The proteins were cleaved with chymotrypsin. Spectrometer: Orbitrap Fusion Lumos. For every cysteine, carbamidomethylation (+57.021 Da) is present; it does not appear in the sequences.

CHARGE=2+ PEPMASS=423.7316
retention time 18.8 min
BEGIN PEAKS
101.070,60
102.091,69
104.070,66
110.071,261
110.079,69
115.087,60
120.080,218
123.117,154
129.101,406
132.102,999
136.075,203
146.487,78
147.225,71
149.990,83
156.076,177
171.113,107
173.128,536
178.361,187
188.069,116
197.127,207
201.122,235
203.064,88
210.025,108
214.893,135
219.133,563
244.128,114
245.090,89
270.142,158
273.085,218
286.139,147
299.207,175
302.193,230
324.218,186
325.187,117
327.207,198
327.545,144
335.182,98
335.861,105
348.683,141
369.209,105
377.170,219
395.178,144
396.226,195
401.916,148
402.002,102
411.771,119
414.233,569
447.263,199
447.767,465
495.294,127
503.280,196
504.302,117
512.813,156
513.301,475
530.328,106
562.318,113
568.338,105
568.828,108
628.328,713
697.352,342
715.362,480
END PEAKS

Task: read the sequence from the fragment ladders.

With a charge of 2+, the precursor at m/z 423.7316 amounts to 845.449 Da as a neutral molecule.

b series read N-terminus first; origin at a proton (1.007):
b? 299.207: +298.200 = an unresolved gap
b? 414.233: +115.026 = D
b? 513.301: +99.068 = V
b? 628.328: +115.027 = D
b? 715.362: +87.034 = S
Delta mass, final b ion to full peptide (MH+ minus water): 113.08 = L/I

Sequence with mass gaps: <298.200>DVDSL. Any L could be I.

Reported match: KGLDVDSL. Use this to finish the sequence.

298.200 Da is KGL, whose residues add up to 298.200.
Calculated mass 845.449 Da; observed 845.449 Da.

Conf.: 98%
Labelled peaks:
- y1, 132.102
- y2-H2O, 201.122
- y2, 219.133
- int. GLD, 286.139
- b3, 299.207
- b4-H2O, 396.226
- b4, 414.233
- b5-H2O, 495.294
- b5, 513.301
- b6, 628.328
- b7-H2O, 697.352
- b7, 715.362